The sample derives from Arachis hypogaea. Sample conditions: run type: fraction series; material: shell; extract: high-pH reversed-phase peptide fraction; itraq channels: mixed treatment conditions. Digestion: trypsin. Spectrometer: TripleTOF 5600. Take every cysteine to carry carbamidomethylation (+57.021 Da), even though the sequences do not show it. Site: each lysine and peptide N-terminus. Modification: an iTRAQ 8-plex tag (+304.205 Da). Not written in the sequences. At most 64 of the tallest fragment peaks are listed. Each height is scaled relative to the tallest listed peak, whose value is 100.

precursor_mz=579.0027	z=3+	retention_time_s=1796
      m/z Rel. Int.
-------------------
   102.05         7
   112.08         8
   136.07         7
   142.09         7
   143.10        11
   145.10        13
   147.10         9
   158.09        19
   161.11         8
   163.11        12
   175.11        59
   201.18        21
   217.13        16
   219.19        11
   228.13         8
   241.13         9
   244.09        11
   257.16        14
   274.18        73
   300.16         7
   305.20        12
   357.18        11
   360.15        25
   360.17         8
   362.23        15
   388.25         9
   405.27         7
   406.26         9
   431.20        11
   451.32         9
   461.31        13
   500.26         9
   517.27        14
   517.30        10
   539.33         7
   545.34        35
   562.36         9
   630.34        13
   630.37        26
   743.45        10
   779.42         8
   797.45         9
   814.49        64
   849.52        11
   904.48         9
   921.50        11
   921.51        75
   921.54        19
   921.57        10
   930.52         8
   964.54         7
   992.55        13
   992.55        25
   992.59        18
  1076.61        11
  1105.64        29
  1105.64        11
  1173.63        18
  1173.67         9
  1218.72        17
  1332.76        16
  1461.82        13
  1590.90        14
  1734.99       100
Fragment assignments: 274.18 y2 +VR, 517.27 y4 +NE, 743.45 y6 +IL, 814.49 y7 +A, 1173.63 y10 +PFD, 406.26 b1 +T, 562.36 b2 +R, 921.51 b5 +PFD, 992.55 b6 +A, 1105.64 b7 +I, 1218.72 b8 +L, 1332.76 b9 +N, 1461.82 b10 +E, 257.16 y2-NH3, 797.45 y7-NH3, 545.34 b2-NH3, 904.48 b5-NH3, 1734.99 parent, 300.16 int DAI, 357.18 int LNE
Suggested sequence: TRPFDAILNEVR
Estimated confidence: high, 99%
Other possibilities: none
Modifications: only the fixed ones | Calculated monoisotopic mass: 1733.9731 Da | Explained intensity: 49% | Cleavages seen: 8 of 11 | Order not fixed by the main ion series: P3-D5, V11-R12